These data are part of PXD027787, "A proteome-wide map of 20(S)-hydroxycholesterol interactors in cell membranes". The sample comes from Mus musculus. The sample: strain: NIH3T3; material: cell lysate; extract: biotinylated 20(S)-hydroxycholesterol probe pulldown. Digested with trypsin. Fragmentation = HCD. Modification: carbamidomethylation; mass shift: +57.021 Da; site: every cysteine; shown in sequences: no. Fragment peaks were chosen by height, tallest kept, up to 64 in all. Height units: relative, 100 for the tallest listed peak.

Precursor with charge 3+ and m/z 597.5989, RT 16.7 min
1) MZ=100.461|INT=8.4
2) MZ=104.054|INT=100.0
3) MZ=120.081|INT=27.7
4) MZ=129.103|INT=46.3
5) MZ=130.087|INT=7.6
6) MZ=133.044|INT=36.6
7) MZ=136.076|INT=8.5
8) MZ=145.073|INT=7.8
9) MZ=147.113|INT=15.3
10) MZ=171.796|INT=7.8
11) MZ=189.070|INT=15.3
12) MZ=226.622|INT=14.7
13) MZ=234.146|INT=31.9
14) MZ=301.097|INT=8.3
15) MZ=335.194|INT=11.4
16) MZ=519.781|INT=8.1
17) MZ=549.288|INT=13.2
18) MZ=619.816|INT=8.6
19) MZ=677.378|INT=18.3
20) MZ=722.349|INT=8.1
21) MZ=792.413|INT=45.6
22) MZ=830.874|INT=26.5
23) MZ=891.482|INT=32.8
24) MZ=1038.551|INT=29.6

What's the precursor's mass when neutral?
The neutral mass is 1789.775 Da, from (m/z − 1.00728) × 3.

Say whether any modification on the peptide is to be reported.
Yes. Mods: oxidation on M5.

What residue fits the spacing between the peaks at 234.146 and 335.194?
The gap equals 101.048 and corresponds to threonine (T), which has a residue mass of 101.048.

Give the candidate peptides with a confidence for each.
MGCGM[Oxidation]AEFVDKDVTSK
Confidence in the match: 90%
Other candidates: M[Oxidation]GCGMAEFVDKDVTSK (5%)
Localization is not certain.

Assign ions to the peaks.
104.05 (imm. M), 120.08 (imm. F), 129.10 (y1-H2O), 130.09 (y1-NH3), 133.04 (imm. C(cam)), 147.11 (y1), 189.07 (b2), 234.15 (y2), 335.19 (y3), 519.78 (y9²⁺), 549.29 (y5), 619.82 (y11²⁺), 677.38 (y6), 792.41 (y7), 891.48 (y8), 1038.55 (y9)

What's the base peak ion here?
The ion at m/z 104.054 is imm. M, corresponding to the immonium ion of methionine.

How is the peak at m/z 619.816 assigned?
That's y11²⁺ at m/z 619.816, in other words the last 11 residues (AEFVDKDVTSK), charge 2+.